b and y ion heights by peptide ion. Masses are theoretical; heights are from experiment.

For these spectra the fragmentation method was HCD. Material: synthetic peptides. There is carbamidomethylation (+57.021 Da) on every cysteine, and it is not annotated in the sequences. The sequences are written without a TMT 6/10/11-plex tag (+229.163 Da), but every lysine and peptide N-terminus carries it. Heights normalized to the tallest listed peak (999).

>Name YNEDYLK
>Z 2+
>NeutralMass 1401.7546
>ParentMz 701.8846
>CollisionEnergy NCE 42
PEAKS
376.276 -> 859 [y1]
393.234 -> 440 [b1]
489.360 -> 340 [y2]
507.276 -> 260 [b2]
636.319 -> 190 [b3]
652.423 -> 470 [y3]
751.346 -> 999 [b4]
767.450 -> 120 [y4]
896.493 -> 50 [y5]
914.409 -> 230 [b5]
1010.536 -> 90 [y6]
1027.493 -> 90 [b6]
$$$$

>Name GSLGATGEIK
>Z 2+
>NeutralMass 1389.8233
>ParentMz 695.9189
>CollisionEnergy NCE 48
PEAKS
287.192 -> 579 [b1]
374.224 -> 999 [b2]
376.276 -> 699 [y1]
487.308 -> 430 [b3]
489.360 -> 310 [y2]
544.329 -> 759 [b4]
615.366 -> 350 [b5]
618.402 -> 40 [y3]
675.424 -> 100 [y4]
716.414 -> 190 [b6]
773.435 -> 170 [b7]
776.472 -> 90 [y5]
847.509 -> 40 [y6]
902.478 -> 180 [b8]
904.530 -> 60 [y7]
$$$$

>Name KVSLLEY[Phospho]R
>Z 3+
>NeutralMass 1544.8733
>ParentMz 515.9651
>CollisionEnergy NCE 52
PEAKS
175.119 -> 899 [y1]
294.218 -> 210 [b1++]
343.752 -> 210 [b2++]
387.268 -> 999 [b3++]
418.149 -> 799 [y2]
443.810 -> 280 [b4++]
500.352 -> 70 [b5++]
547.191 -> 150 [y3]
587.428 -> 80 [b1]
660.275 -> 80 [y4]
773.359 -> 80 [y5]
773.529 -> 40 [b3]
860.391 -> 100 [y6]
959.460 -> 50 [y7]
$$$$

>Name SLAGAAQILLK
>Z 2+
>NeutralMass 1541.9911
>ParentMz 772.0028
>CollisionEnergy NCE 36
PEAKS
317.202 -> 440 [b1]
376.276 -> 999 [y1]
430.286 -> 549 [b2]
489.360 -> 470 [y2]
501.323 -> 450 [b3]
558.345 -> 270 [b4]
602.444 -> 529 [y3]
629.382 -> 490 [b5]
700.419 -> 440 [b6]
715.528 -> 330 [y4]
828.478 -> 719 [b7]
843.586 -> 220 [y5]
914.624 -> 330 [y6]
941.562 -> 589 [b8]
985.661 -> 120 [y7]
1042.682 -> 450 [y8]
1054.646 -> 509 [b9]
1113.719 -> 340 [y9]
1167.730 -> 280 [b10]
1226.803 -> 150 [y10]
$$$$

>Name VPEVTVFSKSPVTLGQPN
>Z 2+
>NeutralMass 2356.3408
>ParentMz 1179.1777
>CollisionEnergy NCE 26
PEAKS
230.114 -> 285 [y2]
329.239 -> 856 [b1]
555.334 -> 71 [b3]
629.325 -> 71 [y6]
825.446 -> 71 [y8]
854.518 -> 71 [b6]
865.019 -> 143 [b12++]
915.542 -> 71 [b13++]
972.085 -> 285 [b14++]
1000.595 -> 71 [b15++]
1001.587 -> 71 [b7]
1015.062 -> 143 [y17++]
1064.625 -> 999 [b16++]
$$$$

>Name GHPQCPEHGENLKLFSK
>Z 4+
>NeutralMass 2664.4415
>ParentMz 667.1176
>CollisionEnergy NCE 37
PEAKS
212.629 -> 50 [b2++]
261.155 -> 20 [b3++]
287.192 -> 320 [b1]
325.185 -> 170 [b4++]
376.276 -> 130 [y1]
405.200 -> 70 [b5++]
424.251 -> 999 [b2]
463.308 -> 130 [y2]
518.248 -> 20 [b7++]
521.303 -> 50 [b3]
540.863 -> 40 [y5++]
544.328 -> 20 [y10+++]
597.405 -> 10 [y6++]
610.376 -> 150 [y3]
615.288 -> 20 [b9++]
649.362 -> 130 [b4]
654.426 -> 30 [y7++]
718.948 -> 20 [y8++]
723.460 -> 140 [y4]
736.831 -> 10 [b11++]
747.458 -> 110 [y9++]
809.393 -> 50 [b5]
815.988 -> 40 [y10++]
880.509 -> 20 [y11++]
929.035 -> 40 [y12++]
1035.488 -> 40 [b7]
$$$$

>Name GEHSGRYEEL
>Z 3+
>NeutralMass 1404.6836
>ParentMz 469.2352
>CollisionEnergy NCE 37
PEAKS
132.102 -> 250 [y1]
277.150 -> 240 [b3++]
287.192 -> 120 [b1]
320.666 -> 60 [b4++]
349.177 -> 20 [b5++]
416.234 -> 999 [b2]
427.228 -> 140 [b6++]
508.759 -> 40 [b7++]
553.293 -> 40 [b3]
573.281 -> 280 [b8++]
637.802 -> 140 [b9++]
766.373 -> 150 [y6]
853.405 -> 330 [y7]
$$$$

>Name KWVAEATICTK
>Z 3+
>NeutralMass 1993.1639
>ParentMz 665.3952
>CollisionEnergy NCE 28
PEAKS
294.218 -> 50 [b1++]
319.181 -> 120 [y3++]
375.723 -> 60 [y4++]
376.276 -> 170 [y1]
387.257 -> 130 [b2++]
426.247 -> 30 [y5++]
436.792 -> 430 [b3++]
461.765 -> 10 [y6++]
472.310 -> 240 [b4++]
477.323 -> 300 [y2]
536.831 -> 569 [b5++]
572.350 -> 629 [b6++]
587.428 -> 30 [b1]
622.874 -> 999 [b7++]
637.354 -> 879 [y3]
679.416 -> 519 [b8++]
750.438 -> 250 [y4]
759.431 -> 170 [b9++]
773.507 -> 10 [b2]
809.955 -> 40 [b10++]
851.486 -> 160 [y5]
872.576 -> 30 [b3]
922.523 -> 100 [y6]
943.613 -> 20 [b4]
1051.566 -> 50 [y7]
1072.656 -> 30 [b5]
1122.603 -> 80 [y8]
1143.693 -> 40 [b6]
1244.740 -> 30 [b7]
1357.824 -> 10 [b8]
$$$$

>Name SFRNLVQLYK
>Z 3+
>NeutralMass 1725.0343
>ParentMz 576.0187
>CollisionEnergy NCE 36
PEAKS
270.173 -> 36 [y2++]
310.690 -> 214 [b3++]
317.202 -> 54 [b1]
367.711 -> 285 [b4++]
376.276 -> 589 [y1]
424.253 -> 232 [b5++]
464.271 -> 54 [b2]
473.787 -> 285 [b6++]
537.817 -> 910 [b7++]
539.339 -> 999 [y2]
594.359 -> 428 [b8++]
620.372 -> 18 [b3]
631.893 -> 18 [y8++]
652.423 -> 714 [y3]
675.890 -> 268 [b9++]
705.427 -> 107 [y9++]
780.482 -> 714 [y4]
847.499 -> 71 [b5]
879.550 -> 161 [y5]
946.567 -> 143 [b6]
992.634 -> 71 [y6]
1074.626 -> 143 [b7]
1106.677 -> 54 [y7]
1187.710 -> 89 [b8]
1350.773 -> 54 [b9]
$$$$

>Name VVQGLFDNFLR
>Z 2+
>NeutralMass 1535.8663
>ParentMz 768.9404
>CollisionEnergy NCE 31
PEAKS
175.119 -> 460 [y1]
288.203 -> 30 [y2]
329.239 -> 639 [b1]
428.307 -> 390 [b2]
435.271 -> 20 [y3]
549.314 -> 999 [y4]
556.366 -> 320 [b3]
613.387 -> 120 [b4]
664.341 -> 70 [y5]
726.471 -> 270 [b5]
811.410 -> 100 [y6]
873.540 -> 130 [b6]
924.494 -> 70 [y7]
981.515 -> 280 [y8]
988.567 -> 769 [b7]
1102.609 -> 200 [b8]
1109.574 -> 330 [y9]
1208.642 -> 689 [y10]
1249.678 -> 180 [b9]
1362.762 -> 230 [b10]
$$$$

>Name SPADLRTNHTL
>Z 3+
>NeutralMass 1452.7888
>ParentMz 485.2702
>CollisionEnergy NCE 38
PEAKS
132.102 -> 60 [y1]
233.150 -> 150 [y2]
317.202 -> 230 [b1]
370.208 -> 10 [y3]
371.204 -> 40 [y6++]
427.746 -> 70 [y7++]
435.256 -> 50 [b6++]
520.778 -> 40 [y9++]
542.801 -> 609 [b8++]
600.319 -> 999 [b4]
611.331 -> 170 [b9++]
713.403 -> 20 [b5]
741.400 -> 10 [y6]
$$$$